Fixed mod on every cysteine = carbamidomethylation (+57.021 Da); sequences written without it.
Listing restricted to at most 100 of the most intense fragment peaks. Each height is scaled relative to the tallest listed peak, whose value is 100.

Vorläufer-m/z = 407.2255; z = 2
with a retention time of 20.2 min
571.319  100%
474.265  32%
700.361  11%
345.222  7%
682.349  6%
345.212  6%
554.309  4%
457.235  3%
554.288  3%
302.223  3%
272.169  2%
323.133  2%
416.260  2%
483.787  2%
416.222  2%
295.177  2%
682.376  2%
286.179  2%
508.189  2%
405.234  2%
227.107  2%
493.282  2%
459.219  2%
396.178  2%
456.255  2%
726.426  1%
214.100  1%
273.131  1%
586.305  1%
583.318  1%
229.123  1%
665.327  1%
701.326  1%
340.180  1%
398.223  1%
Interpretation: LEPELGR
Confidence: very strong
Other contenders: nothing close
Modified residues: none | Elemental formula: C35H60N10O12 | Calculated monoisotopic mass: 812.4392 Da | Precursor mass error: -3.4 ppm | Backbone bonds with an ion: 4 of 6 | From protein: DNA topoisomerase 1 (topA, A0A0H3CA12) | Position in protein: 366-372 | Order taken from the database: L5-R7
Peak identities: y(5) at 571.32; y(4) at 474.27; y(6) at 700.36; y(3) at 345.22; y(6)-H2O at 682.35; y(4)-NH3 at 457.24; y(5)-NH3 at 554.29; y(4)-H2O at 456.26; y(4)-NH3++ at 229.12; b(3) at 340.18; prec-H2O++ at 398.22

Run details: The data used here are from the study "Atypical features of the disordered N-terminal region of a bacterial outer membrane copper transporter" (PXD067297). Source species: Caulobacter vibrioides NA1000. The sample: strain: NA1000; medium: PYE. Digest: trypsin. The instrument in this experiment was timsTOF Pro.